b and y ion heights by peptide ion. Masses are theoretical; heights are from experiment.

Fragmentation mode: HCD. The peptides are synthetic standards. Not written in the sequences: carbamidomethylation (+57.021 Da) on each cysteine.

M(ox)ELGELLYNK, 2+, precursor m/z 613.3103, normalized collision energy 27
147.113 [13] = y1
261.156 [28] = y2
277.085 [60] = b2
390.169 [48] = b3
424.219 [37] = y3
447.191 [4] = b4
475.271 [2] = y8^2
537.303 [20] = y4
576.233 [7] = b5
650.387 [22] = y5
689.317 [7] = b6
779.430 [10] = y6
802.401 [9] = b7
836.451 [100] = y7
949.535 [68] = y8
965.465 [3] = b8
1078.578 [13] = y9

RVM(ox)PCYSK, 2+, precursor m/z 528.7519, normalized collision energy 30
147.113 [67] = y1
234.145 [100] = y2
256.177 [7] = b2
330.651 [9] = b5^2
397.208 [20] = y3
403.212 [40] = b3
455.699 [13] = b7^2
654.292 [25] = y5
660.296 [30] = b5
823.359 [41] = b6
910.391 [34] = b7

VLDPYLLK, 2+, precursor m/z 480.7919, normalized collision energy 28
147.113 [4] = y1
213.160 [29] = b2
260.197 [6] = y2
317.202 [4] = y5^2
328.187 [10] = b3
373.281 [8] = y3
374.716 [1] = y6^2
431.258 [1] = y7^2
536.344 [5] = y4
588.303 [1] = b5
633.397 [100] = y5
701.387 [1] = b6
748.424 [95] = y6
814.471 [1] = b7
861.508 [37] = y7

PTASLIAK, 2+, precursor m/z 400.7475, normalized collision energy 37
147.113 [67] = y1
199.108 [31] = b2
218.150 [100] = y2
270.145 [16] = b3
331.234 [47] = y3
357.177 [33] = b4
444.318 [14] = y4
470.261 [18] = b5
531.350 [20] = y5
583.345 [1] = b6
602.387 [25] = y6
703.435 [40] = y7

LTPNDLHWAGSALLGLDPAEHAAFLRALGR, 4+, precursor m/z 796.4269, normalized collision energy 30
175.119 [6] = y1
215.139 [26] = b2
470.265 [18] = y13^3
508.607 [7] = y14^3
546.302 [4] = y15^3
556.328 [6] = y10^2
565.309 [10] = y16^3
603.004 [12] = y17^3
620.849 [3] = y11^2
632.309 [13] = b12^2
640.699 [5] = y18^3
654.346 [2] = b6
656.368 [3] = y12^2
664.378 [3] = y19^3
688.852 [8] = b13^2
704.894 [100] = y13^2
745.394 [4] = b14^2
762.408 [36] = y14^2
773.904 [3] = b15^2
784.397 [3] = b23^3
791.405 [6] = b7
818.950 [15] = y15^2
830.446 [3] = b16^2
843.787 [3] = y24^3
847.460 [87] = y16^2
881.482 [5] = y25^3
887.960 [3] = b17^2
904.002 [37] = y17^2
960.544 [9] = y18^2
984.522 [7] = b28^3
990.190 [40] = y28^3
1068.090 [4] = y21^2
1103.608 [6] = y22^2
1196.648 [6] = y23^2
1263.612 [6] = b12
1376.696 [4] = b13

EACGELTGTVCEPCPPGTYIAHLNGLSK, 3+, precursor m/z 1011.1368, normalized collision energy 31
147.113 [8] = y1
201.087 [6] = b2
234.145 [8] = y2
361.118 [9] = b3
404.250 [6] = y4
418.139 [5] = b4
518.293 [9] = y5
547.182 [12] = b5
631.377 [7] = y6
660.266 [4] = b6
685.875 [13] = y13^2
734.401 [100] = y14^2
761.313 [5] = b7
768.436 [12] = y7
839.473 [14] = y8
862.943 [20] = y16^2
952.557 [5] = y9
1007.480 [6] = y18^2
1115.621 [5] = y10
1136.048 [9] = y21^2
1186.572 [16] = y22^2
1273.690 [8] = y12
1370.743 [17] = y13
1467.795 [40] = y14
1724.879 [13] = y16

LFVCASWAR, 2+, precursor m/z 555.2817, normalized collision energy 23
175.119 [8] = y1
246.156 [5] = y2
261.160 [73] = b2
360.228 [17] = b3
375.671 [4] = y6^2
425.205 [54] = y7^2
432.235 [6] = y3
498.740 [17] = y8^2
519.267 [16] = y4
520.259 [6] = b4
590.305 [29] = y5
591.296 [9] = b5
678.328 [1] = b6
750.335 [77] = y6
849.404 [100] = y7
864.407 [1] = b7
996.472 [8] = y8

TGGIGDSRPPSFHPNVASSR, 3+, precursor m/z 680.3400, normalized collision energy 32
159.076 [15] = b2
175.119 [6] = y1
216.098 [33] = b3
262.151 [1] = y2
329.182 [6] = b4
349.183 [5] = y3
365.696 [32] = y7^2
420.220 [11] = y4
421.212 [3] = b9^2
434.225 [10] = y8^2
501.230 [3] = b6
507.759 [2] = y9^2
519.289 [11] = y5
586.788 [2] = b12^2
633.331 [16] = y6
648.328 [11] = y12^2
655.318 [15] = b13^2
726.379 [3] = y13^2
730.384 [100] = y7
744.363 [6] = b8
760.866 [6] = b15^2
769.895 [48] = y14^2
810.400 [3] = b16^2
827.408 [10] = y15^2
855.919 [81] = y16^2
867.443 [6] = y8
912.461 [13] = y17^2
940.972 [18] = y18^2
969.482 [15] = y19^2
1014.512 [2] = y9
1025.501 [4] = b11
1172.569 [26] = b12
1295.649 [4] = y12
1309.628 [14] = b13

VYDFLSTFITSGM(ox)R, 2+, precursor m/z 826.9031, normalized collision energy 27
175.119 [3] = y1
263.139 [21] = b2
322.154 [2] = y2
378.166 [64] = b3
379.176 [17] = y3
466.208 [19] = y4
508.247 [1] = y9^2
525.234 [19] = b4
564.790 [1] = y10^2
567.255 [44] = y5
638.318 [18] = b5
638.324 [18] = y11^2
680.340 [37] = y6
725.350 [3] = b6
777.369 [1] = y13^2
826.398 [4] = b7
827.408 [47] = y7
928.456 [35] = y8
973.467 [3] = b8
1015.488 [100] = y9
1086.551 [1] = b9
1128.572 [31] = y10
1187.598 [1] = b10
1275.640 [12] = y11
1390.667 [22] = y12
1553.730 [1] = y13

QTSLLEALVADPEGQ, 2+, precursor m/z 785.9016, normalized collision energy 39
147.076 [33] = y1
204.098 [38] = y2
230.114 [17] = b2
317.146 [5] = b3
333.140 [8] = y3
430.193 [100] = y4
543.314 [5] = b5
545.220 [13] = y5
616.257 [1] = y6
672.356 [4] = b6
743.393 [9] = b7
856.477 [3] = b8

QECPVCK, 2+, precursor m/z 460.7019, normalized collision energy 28
147.113 [25] = y1
258.108 [9] = b2
307.143 [38] = y2
332.151 [26] = y5^2
406.212 [6] = y3
503.265 [100] = y4
663.295 [36] = y5

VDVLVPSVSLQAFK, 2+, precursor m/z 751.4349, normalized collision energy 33
147.113 [6] = y1
215.103 [11] = b2
314.171 [54] = b3
365.218 [3] = y3
427.255 [44] = b4
488.777 [4] = y9^2
493.277 [7] = y4
526.324 [6] = b5
538.311 [2] = y10^2
606.361 [3] = y5
693.393 [6] = y6
792.461 [3] = y7
879.493 [4] = y8
976.546 [100] = y9
1075.615 [12] = y10
1188.699 [4] = y11